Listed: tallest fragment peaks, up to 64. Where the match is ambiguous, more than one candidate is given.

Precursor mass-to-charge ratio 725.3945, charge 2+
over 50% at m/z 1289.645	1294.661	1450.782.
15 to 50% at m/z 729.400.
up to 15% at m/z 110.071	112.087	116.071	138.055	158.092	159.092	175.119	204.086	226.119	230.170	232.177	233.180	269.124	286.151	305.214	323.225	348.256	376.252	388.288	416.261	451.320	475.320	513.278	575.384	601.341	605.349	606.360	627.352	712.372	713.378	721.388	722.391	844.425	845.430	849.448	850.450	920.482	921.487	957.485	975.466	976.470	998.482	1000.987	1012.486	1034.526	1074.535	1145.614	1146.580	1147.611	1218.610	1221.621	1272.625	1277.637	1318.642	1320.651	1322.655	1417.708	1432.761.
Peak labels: 175.119 [y1], 416.261 [y3], 601.341 [y5], 729.400 [y6], 844.425 [y7], 975.466 [y8], 1074.535 [y9], 376.252 [b1], 475.320 [b2], 606.360 [b3], 721.388 [b4], 849.448 [b5], 920.482 [b6], 1034.526 [b7], 1147.611 [b8], 158.092 [y1-NH3], 286.151 [y2-NH3], 513.278 [y4-NH3], 712.372 [y6-NH3], 348.256 [a1], 112.087 [imm(R-NH3)], 305.214 [intact tag]
Sequence: (tmtpro)-AVMDQANLQR (0.99)
Modified residues: a TMTpro tag on the N-terminus
Elemental formula: C54[13C]7H105N17[15N]2O19S
Calculated monoisotopic mass: 1448.7730 Da
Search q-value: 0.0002
Species: Rattus norvegicus
Observed mass: 1448.774 Da
Stretches of unproven order: none

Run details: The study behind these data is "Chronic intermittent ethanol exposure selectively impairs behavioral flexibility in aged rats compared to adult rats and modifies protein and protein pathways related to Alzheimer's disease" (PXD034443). The sample material stems from Rattus norvegicus. Conditions of this sample: material: hippocampus; time: young adult (8 weeks old at start); tmt mix: ethanol gavage and water gavage rats; fraction: 22. The proteins underwent trypsin digestion. The instrument was Q Exactive HF.